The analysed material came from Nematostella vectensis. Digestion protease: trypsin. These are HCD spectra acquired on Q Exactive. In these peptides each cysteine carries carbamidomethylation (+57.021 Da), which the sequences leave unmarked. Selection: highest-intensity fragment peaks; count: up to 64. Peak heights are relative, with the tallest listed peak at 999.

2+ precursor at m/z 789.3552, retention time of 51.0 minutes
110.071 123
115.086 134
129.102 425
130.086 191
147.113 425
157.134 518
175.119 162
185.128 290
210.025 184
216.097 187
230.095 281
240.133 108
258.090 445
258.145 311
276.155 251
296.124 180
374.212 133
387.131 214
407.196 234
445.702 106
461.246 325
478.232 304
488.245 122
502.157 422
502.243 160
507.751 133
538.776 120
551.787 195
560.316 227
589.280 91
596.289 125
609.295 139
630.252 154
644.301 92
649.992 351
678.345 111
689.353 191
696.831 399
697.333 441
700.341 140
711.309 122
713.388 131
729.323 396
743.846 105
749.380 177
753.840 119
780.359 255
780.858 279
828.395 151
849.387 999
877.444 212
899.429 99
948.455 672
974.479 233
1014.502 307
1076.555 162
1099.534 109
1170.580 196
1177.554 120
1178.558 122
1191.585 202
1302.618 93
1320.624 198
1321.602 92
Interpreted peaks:
ion	m/z
y1	175.119
y4	374.212
y5	461.246
y6	560.316
y7	689.353
y8	849.387
y9	948.455
y10	1076.555
y10^2+	538.776
y11	1191.585
y11^2+	596.289
y12	1320.624
b2	258.090
b3	387.131
b4	502.157
b5	630.252
b6	729.323
y12-H2O	1302.618
b6-H2O	711.309
a2	230.095
precursor-H2O^2+	780.359
int(SGA)	216.097
precursor-H2O^2+ M+1	780.858
Proposed peptide: (+26.02)-ACEDKVCEVSGAAR
ID confidence: 90%
Modifications: an acetaldehyde adduct on the N-terminus
Monoisotopic mass: 1576.6974 Da
Precursor error: -1.0 ppm
Bond coverage: 10 of 13
Taxon: Nematostella vectensis
Stretches of unproven order: A1-C2, G11-A13